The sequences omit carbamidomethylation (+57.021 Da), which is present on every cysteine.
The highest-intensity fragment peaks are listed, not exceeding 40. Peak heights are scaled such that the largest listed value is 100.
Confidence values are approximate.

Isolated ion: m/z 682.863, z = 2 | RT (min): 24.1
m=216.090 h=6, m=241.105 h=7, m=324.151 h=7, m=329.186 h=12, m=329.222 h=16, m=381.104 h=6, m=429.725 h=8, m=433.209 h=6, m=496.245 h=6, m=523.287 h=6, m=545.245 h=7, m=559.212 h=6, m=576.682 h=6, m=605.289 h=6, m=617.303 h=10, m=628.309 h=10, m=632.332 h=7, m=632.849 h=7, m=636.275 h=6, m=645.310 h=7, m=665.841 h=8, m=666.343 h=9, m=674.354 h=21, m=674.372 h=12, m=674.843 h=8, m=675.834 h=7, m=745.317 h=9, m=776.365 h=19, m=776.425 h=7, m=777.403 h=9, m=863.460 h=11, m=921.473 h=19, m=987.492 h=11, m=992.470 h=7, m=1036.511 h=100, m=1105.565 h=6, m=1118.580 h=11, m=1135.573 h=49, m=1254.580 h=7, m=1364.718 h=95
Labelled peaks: y8+ = 921.473 | y9+ = 1036.511 | y10+ = 1135.573 | y11++ = 632.332 | b3+ = 329.222 | b9++ = 496.245 | parent-NH3++ = 674.354 | parent+ = 1364.718
Candidate sequences:
- TKVDGFQTNINK (confidence 0.90)
Modifications: none
Formula: C59H97N17O20
Bonds covered: 5 of 11
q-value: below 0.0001
Residues the ladder does not order: G5-N9, I10-K12

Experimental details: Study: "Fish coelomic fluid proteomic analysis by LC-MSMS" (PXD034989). The enzyme used for digestion was trypsin. Run on timsTOF Pro.